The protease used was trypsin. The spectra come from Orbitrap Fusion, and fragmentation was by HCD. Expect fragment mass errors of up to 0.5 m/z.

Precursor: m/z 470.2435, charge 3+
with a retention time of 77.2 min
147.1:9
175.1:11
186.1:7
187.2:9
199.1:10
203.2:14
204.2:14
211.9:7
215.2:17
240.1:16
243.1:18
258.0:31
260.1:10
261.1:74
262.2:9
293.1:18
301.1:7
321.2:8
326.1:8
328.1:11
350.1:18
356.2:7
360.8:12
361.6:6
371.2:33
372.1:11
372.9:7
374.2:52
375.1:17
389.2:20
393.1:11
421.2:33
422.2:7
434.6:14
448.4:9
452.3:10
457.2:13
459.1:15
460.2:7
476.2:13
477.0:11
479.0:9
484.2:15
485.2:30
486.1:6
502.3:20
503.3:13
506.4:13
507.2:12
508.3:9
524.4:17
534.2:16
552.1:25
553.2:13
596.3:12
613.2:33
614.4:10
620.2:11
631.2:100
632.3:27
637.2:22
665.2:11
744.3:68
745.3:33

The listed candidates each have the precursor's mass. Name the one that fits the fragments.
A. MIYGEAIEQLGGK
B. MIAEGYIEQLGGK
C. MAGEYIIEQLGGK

C

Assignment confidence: secure
Peak assignments: y1 = 147.1 | y3 = 261.1 | y4 = 374.2 | y6 = 631.2 | y7 = 744.3 | b3 = 260.1 | b4 = 389.2 | b5 = 552.1 | b6 = 665.2 | y3-H2O = 243.1 | y4-H2O = 356.2 | y5-H2O = 484.2 | y5-NH3 = 485.2 | a2 = 175.1 | y4+i = 375.1 | y5-NH3+i = 486.1 | y6+i = 632.3 | y7+i = 745.3